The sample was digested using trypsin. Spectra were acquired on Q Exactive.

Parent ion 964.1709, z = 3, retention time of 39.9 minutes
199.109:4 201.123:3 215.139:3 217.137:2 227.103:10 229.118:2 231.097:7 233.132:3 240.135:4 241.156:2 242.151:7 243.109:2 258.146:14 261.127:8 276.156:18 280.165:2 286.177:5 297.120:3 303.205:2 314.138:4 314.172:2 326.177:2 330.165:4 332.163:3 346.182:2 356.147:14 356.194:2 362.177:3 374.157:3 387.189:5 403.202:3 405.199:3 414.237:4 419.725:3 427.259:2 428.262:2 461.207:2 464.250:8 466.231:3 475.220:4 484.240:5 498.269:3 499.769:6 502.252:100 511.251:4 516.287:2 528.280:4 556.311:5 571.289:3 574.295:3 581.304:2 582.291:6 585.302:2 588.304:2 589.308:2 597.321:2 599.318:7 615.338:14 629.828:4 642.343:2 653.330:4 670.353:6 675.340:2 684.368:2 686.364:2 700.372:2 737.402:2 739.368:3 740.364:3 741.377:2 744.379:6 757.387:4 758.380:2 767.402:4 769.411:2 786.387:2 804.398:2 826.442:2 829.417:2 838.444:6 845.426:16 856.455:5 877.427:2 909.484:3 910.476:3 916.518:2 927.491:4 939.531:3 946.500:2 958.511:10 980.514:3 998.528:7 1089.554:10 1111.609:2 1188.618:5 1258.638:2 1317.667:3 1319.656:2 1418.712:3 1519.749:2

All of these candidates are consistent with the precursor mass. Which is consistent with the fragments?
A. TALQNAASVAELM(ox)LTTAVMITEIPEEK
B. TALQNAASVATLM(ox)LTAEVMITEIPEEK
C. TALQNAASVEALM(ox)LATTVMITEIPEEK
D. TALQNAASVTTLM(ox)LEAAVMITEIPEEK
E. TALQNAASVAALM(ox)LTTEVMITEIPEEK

E, sequence TALQNAASVAALM(ox)LTTEVMITEIPEEK. b and y ions matched in the spectrum: 17 for A, 18 for B, 16 for C, 16 for D and 23 for E.

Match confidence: 99%
Explained peaks:
ion	m/z
int(PE-CO)	199.109
int(EV-CO)	201.123
int(LT)	215.139
int(PE)	227.103
int(EV)	229.118
int(TE)	231.097
int(LM(ox)-CO)	233.132
int(LQ)	242.151
int(QN)	243.109
y(2)-H2O	258.146
int(LM(ox))	261.127
y(2)	276.156
b(3)	286.177
int(TEV)	330.165
int(ALM(ox))	332.163
int(MIT)	346.182
int(PEE)	356.147
int(LQN)	356.194
int(M(ox)LT)	362.177
y(3)-H2O	387.189
int(AALM(ox))	403.202
y(3)	405.199
b(4)	414.237
int(TEVM)	461.207
int(MITE)	475.220
y(4)-H2O	484.240
y(4)	502.252
b(5)-NH3	511.251
b(5)	528.280
b(6)-H2O	581.304
b(6)-NH3	582.291
y(5)-H2O	597.321
b(6)	599.318
y(5)	615.338
b(7)-NH3	653.330
b(7)	670.353
b(8)-H2O	739.368
b(8)-NH3	740.364
y(6)	744.379
b(8)	757.387
b(9)-H2O	838.444
y(7)	845.426
b(9)	856.455
b(10)-H2O	909.484
b(10)	927.491
y(8)	958.511
b(11)-H2O	980.514
b(11)	998.528
y(9)	1089.554
b(12)	1111.609
y(10)	1188.618
b(13)	1258.638
y(11)	1317.667
y(12)	1418.712
y(13)	1519.749